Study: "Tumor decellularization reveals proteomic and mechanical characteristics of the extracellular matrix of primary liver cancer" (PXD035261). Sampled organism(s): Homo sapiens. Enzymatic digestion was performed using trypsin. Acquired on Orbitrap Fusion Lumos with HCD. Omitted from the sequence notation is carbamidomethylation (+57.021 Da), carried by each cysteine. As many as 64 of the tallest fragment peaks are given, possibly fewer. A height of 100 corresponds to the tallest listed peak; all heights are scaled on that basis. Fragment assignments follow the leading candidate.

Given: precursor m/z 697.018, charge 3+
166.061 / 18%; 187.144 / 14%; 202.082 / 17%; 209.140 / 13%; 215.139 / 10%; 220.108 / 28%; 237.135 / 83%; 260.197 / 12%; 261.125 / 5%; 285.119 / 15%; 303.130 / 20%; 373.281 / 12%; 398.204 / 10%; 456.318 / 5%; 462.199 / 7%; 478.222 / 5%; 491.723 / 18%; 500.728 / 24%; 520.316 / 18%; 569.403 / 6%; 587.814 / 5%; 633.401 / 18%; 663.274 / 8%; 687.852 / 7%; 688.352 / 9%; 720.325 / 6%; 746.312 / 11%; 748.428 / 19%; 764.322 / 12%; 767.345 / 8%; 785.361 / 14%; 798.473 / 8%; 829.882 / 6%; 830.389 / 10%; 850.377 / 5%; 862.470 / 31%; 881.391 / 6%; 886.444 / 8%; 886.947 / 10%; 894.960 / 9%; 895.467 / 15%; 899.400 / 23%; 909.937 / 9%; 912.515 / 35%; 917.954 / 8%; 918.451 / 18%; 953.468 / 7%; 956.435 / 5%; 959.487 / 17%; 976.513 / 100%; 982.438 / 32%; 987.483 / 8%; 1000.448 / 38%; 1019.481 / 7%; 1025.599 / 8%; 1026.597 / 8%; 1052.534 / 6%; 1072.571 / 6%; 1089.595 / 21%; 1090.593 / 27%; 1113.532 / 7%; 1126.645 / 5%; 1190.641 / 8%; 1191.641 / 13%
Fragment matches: 260.20 -> y2+ | 373.28 -> y3+ | 187.14 -> y3++ | 520.32 -> y4+ | 633.40 -> y5+ | 748.43 -> y6+ | 862.47 -> y7+ | 976.51 -> y8+ | 1089.60 -> y9+ | 1190.64 -> y10+ | 237.14 -> b2+ | 785.36 -> b7+ | 899.40 -> b8+ | 1000.45 -> b9+ | 500.73 -> b9++ | 1113.53 -> b10+ | 456.32 -> y4-CH4SO+ | 569.40 -> y5-CH4SO+ | 798.47 -> y7-CH4SO+ | 912.52 -> y8-CH4SO+ | 959.49 -> y8-NH3+ | 1025.60 -> y9-CH4SO+ | 1072.57 -> y9-NH3+ | 1126.65 -> y10-CH4SO+ | 687.85 -> y12-NH3++ | 917.95 -> y16-H2O++ | 918.45 -> y16-NH3++ | 767.35 -> b7-H2O+ | 881.39 -> b8-H2O+ | 982.44 -> b9-H2O+ | 491.72 -> b9-H2O++ | 850.38 -> b15-NH3++ | 209.14 -> a2+ | 202.08 -> NS internal | 215.14 -> TL internal | 261.13 -> IM(+15.99) internal | 285.12 -> SNT-H2O internal | 303.13 -> SNT internal | 462.20 -> PSYN internal | 663.27 -> PSYNSN internal | 688.35 -> y12-NH3++ iso1 | 1026.60 -> y9-CH4SO+ iso1 | 1090.59 -> y9+ iso1
Sequence: VHPSYNSNTLNNDIM(+15.99)LIK
Estimated probability: 99%
Formula: C90H145N25O30S
Theoretical neutral mass: 2088.0310 Da
Intensity explained: 79%
Backbone bonds with an ion: 11 of 17
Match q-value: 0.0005
From protein: Serine protease 1 (PRSS1, P00760)
Observed mass: 2088.032 Da